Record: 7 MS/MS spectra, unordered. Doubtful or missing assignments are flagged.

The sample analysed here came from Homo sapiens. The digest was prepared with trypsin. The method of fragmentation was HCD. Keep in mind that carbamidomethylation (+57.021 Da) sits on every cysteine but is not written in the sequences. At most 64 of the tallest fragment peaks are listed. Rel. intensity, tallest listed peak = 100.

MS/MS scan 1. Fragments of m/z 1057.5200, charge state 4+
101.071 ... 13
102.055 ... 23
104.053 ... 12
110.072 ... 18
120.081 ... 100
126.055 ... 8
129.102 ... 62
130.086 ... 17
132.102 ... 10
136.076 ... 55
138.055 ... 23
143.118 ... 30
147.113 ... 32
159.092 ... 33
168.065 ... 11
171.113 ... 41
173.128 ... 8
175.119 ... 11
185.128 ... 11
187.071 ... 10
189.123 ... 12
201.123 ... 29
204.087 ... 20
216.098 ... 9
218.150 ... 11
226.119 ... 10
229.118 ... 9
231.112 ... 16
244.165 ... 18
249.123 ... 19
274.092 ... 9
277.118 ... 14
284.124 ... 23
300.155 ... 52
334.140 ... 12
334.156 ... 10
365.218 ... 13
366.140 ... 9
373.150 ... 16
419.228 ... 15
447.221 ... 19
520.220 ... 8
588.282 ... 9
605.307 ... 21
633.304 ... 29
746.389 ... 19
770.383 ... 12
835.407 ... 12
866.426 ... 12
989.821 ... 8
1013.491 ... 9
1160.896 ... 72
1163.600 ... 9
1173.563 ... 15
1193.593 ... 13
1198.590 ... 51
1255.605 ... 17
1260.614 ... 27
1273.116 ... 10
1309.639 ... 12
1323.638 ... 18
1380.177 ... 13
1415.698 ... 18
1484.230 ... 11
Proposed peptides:
  LGEFWLGNDNIHALTAQGTSELRVDLVDFEDNYQFAK at M+1: 80%
  none of these: 20%
Fragment matches: 147.11 y1 +K, 218.15 y2 +A, 365.22 y3 +F, 770.38 y6 +NYQ, 1173.56 y20++, 1273.12 y22++ +AQ, 1323.64 y23++ +T, 1380.18 y24++ +L, 1415.70 y25++ +A, 1484.23 y26++ +H, 989.82 y26+++, 1160.90 y31+++, 1198.59 y32+++ +L, 1260.61 y33+++ +W, 1309.64 y34+++ +F, 171.11 b2 +LG, 300.16 b3 +E, 447.22 b4 +F, 633.30 b5 +W, 746.39 b6 +L, 129.10 y1-H2O, 130.09 y1-NH3, 201.12 y2-NH3, 143.12 a2, 419.23 a4, 605.31 a5, 185.13 internal AL, 187.07 internal GE, 229.12 internal DL, 249.12 internal EF-CO, 277.12 internal EF, 334.14 internal GEF, 334.16 internal FW, 520.22 internal GEFW, 101.07 Q immonium, 102.06 E immonium, 110.07 H immonium, 120.08 F immonium, 136.08 Y immonium, 159.09 W immonium

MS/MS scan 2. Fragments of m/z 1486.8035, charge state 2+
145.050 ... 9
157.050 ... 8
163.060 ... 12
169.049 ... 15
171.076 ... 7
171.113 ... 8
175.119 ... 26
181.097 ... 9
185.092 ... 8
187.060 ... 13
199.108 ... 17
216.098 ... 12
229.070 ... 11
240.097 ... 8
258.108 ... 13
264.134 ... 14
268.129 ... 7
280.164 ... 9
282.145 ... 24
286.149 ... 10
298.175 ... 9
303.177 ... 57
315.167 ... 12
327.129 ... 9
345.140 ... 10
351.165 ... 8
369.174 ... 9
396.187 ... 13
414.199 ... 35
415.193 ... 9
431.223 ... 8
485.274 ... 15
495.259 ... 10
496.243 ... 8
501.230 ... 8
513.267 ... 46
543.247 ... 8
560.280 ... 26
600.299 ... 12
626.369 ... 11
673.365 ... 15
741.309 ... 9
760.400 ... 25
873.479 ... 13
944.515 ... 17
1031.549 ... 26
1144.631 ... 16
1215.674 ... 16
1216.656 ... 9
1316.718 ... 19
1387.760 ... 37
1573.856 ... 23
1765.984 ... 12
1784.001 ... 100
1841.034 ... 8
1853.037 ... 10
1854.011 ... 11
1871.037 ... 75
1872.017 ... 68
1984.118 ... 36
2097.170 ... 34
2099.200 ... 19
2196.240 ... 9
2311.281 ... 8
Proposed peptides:
  SSTSPTTNVLLSPLSVATALSALSLGAEQR at M+1: 75%
  SSTSPTTN(deam)VLLSPLSVATALSALSLGAEQR: 15%
Fragment matches, assuming the first: 175.12 y1 +R, 303.18 y2 +Q, 560.28 y5 +GAE, 673.37 y6 +L, 760.40 y7 +S, 873.48 y8 +L, 944.52 y9 +A, 1031.55 y10 +S, 1144.63 y11 +L, 1215.67 y12 +A, 1316.72 y13 +T, 1387.76 y14 +A, 1573.86 y16 +SV, 1784.00 y18 +PL, 1871.04 y19 +S, 1984.12 y20 +L, 2097.17 y21 +L, 2196.24 y22 +V, 286.15 y2-NH3, 415.19 y3-NH3, 1765.98 y18-H2O, 1853.04 y19-H2O, 1854.01 y19-NH3, 258.11 b3-H2O, 345.14 b4-H2O, 543.25 b6-H2O, 171.11 internal VA, 181.10 internal PT-H2O, 185.09 internal SP, 199.11 internal PT, 216.10 internal TN, 280.16 internal LSP-H2O, 298.18 internal LSP, 315.17 internal TNV, 414.20 internal PTTN, 513.27 internal PTTNV

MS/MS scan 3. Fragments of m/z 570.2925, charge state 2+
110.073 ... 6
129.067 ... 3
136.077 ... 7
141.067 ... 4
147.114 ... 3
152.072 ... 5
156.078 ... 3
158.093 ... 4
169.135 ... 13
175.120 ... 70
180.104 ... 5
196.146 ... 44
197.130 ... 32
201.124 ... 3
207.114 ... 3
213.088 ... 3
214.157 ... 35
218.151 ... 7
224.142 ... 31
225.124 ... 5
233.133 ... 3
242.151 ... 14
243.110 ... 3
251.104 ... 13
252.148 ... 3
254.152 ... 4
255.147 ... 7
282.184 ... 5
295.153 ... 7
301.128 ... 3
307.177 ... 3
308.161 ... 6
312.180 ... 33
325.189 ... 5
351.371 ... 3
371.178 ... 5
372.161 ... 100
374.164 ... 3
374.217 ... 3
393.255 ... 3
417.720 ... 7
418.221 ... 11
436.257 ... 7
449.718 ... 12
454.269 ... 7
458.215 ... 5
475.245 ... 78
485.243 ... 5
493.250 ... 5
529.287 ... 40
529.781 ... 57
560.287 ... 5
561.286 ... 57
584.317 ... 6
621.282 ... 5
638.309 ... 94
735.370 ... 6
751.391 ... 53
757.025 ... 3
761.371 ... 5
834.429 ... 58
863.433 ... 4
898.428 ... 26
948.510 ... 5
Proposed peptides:
  QLM(ox)LYYHR: 99%
PTMs: oxidation on M3
Chemical formula: C52H78N14O13S
Bond coverage: 6 of 7
Fragment matches: 175.12 y1 +R, 312.18 y2 +H, 475.25 y3 +Y, 638.31 y4 +Y, 751.39 y5 +L, 898.43 y6 +M(ox), 449.72 y6++, 242.15 b2 +QL, 158.09 y1-NH3, 295.15 y2-NH3, 458.22 y3-NH3, 621.28 y4-NH3, 834.43 y6-CH4SO, 417.72 y6-CH4SO++, 224.14 b2-H2O, 225.12 b2-NH3, 325.19 b3-CH4SO, 371.18 b3-H2O, 372.16 b3-NH3, 485.24 b4-NH3, 214.16 a2, 561.29 precursor-H2O++, 301.13 internal YH, 110.07 H immonium, 136.08 Y immonium

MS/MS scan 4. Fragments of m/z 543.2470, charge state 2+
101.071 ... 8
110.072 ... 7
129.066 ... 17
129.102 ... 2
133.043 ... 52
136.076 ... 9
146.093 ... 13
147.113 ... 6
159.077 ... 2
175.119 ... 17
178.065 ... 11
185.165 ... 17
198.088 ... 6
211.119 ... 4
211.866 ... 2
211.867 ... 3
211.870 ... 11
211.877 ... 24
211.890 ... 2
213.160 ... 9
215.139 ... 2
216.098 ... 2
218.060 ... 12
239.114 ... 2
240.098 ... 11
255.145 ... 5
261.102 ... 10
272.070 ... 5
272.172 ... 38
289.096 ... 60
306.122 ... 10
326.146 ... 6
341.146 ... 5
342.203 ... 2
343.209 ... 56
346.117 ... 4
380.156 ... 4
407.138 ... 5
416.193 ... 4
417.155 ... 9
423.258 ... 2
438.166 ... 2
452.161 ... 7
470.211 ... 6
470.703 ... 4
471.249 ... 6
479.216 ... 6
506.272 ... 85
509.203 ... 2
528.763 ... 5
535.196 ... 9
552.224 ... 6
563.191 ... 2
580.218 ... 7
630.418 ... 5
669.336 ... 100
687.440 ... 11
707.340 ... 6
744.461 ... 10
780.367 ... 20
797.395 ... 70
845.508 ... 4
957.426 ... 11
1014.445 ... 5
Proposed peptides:
  AGCQYYAPR: 99%
PTMs: only the fixed ones
Chemical formula: C47H68N14O14S
Bond coverage: 8 of 8
Fragment matches: 175.12 y1 +R, 272.17 y2 +P, 343.21 y3 +A, 506.27 y4 +Y, 669.34 y5 +Y, 797.40 y6 +Q, 957.43 y7 +C, 479.22 y7++, 1014.45 y8 +G, 129.07 b2 +AG, 289.10 b3 +C, 417.16 b4 +Q, 580.22 b5 +Y, 255.15 y2-NH3, 780.37 y6-NH3, 470.70 y7-NH3++, 563.19 b5-NH3, 101.07 a2, 261.10 a3, 552.22 a5, 218.06 internal GC, 346.12 internal GCQ, 452.16 internal CQY, 133.04 C(cam) immonium, 136.08 Y immonium

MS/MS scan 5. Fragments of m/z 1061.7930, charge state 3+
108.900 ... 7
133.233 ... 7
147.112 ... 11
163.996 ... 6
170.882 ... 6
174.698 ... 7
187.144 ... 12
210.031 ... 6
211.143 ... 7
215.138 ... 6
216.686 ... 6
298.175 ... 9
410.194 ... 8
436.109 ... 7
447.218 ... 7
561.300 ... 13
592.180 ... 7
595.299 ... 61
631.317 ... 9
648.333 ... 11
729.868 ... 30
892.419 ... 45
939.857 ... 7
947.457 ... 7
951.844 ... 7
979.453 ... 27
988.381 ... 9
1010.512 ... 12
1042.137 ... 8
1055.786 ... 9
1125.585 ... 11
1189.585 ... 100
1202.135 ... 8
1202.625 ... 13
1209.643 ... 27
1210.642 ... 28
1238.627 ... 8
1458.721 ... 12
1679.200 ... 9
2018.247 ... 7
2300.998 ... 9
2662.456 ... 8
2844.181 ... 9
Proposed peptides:
  DCGSQKYAYFNGCSSPTAPLSPM(ox)SPPGYK: 90%
PTMs: oxidation on M23
Chemical formula: C138H203N35O46S3
Bond coverage: 7 of 28
Fragment matches: 147.11 y1 +K, 561.30 y5, 648.33 y6 +S, 892.42 y8 +PM(ox), 979.45 y9 +S, 1189.59 y11 +PL, 595.30 y11++, 1458.72 y14 +PTA, 729.87 y14++, 447.22 y4-NH3, 1125.59 y11-CH4SO, 1055.79 precursor-H2O+++, 211.14 internal PL, 298.18 internal PLS

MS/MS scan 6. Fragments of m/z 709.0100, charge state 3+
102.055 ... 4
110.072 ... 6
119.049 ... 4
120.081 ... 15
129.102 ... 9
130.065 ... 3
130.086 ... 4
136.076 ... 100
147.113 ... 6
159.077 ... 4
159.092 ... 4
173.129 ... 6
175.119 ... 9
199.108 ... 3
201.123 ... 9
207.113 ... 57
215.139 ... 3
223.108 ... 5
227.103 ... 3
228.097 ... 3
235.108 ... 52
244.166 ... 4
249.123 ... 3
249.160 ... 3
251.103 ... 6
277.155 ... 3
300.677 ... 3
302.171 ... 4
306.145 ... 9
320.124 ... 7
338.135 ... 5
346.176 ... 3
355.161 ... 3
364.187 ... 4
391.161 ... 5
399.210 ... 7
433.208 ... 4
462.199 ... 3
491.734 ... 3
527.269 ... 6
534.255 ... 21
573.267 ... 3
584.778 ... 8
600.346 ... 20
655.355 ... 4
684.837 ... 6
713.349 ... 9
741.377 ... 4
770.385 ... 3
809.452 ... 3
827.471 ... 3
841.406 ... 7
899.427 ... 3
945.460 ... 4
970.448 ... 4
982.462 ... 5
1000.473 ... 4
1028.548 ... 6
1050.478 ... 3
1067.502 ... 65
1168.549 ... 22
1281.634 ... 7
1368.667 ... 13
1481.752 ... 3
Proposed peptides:
  YAASSYLSLTPEQ(deam)WKSHR: 25%
  YAASSYLSLTPEQWKSHR at M+1: 20%
  none of these: 55%
Fragment matches, assuming the first: 175.12 y1 +R, 399.21 y3 +SH, 235.11 b2 +YA, 306.15 b3 +A, 462.20 b5-H2O, 207.11 a2, 302.17 internal SLT, 320.12 internal SSY-H2O, 338.14 internal SSY, 346.18 internal SYL-H2O, 364.19 internal SYL, 573.27 internal EQ(deam)WK, 102.06 E immonium, 110.07 H immonium, 136.08 Y immonium, 159.09 W immonium

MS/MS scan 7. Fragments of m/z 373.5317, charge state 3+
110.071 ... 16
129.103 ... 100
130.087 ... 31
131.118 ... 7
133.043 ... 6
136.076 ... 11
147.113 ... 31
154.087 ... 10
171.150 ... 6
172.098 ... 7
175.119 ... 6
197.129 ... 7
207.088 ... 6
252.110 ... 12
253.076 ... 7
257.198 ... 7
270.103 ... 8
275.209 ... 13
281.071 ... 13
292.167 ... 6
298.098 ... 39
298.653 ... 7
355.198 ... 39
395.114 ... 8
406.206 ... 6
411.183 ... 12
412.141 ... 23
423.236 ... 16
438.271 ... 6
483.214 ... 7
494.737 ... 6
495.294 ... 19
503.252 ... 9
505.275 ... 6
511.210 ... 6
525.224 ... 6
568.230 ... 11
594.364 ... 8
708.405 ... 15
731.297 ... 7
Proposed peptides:
  LCHNVGYKK: 99%
PTMs: only the fixed ones
Chemical formula: C49H79N15O13S
Bond coverage: 8 of 8
Fragment matches: 147.11 y1 +K, 275.21 y2 +K, 438.27 y3 +Y, 495.29 y4 +G, 594.36 y5 +V, 708.41 y6 +N, 423.24 y7++ +H, 503.25 y8++ +C, 411.18 b3 +LCH, 525.22 b4 +N, 129.10 y1-H2O, 130.09 y1-NH3, 257.20 y2-H2O, 494.74 y8-NH3++, 412.14 internal CHN, 511.21 internal CHNV, 110.07 H immonium, 133.04 C(cam) immonium, 136.08 Y immonium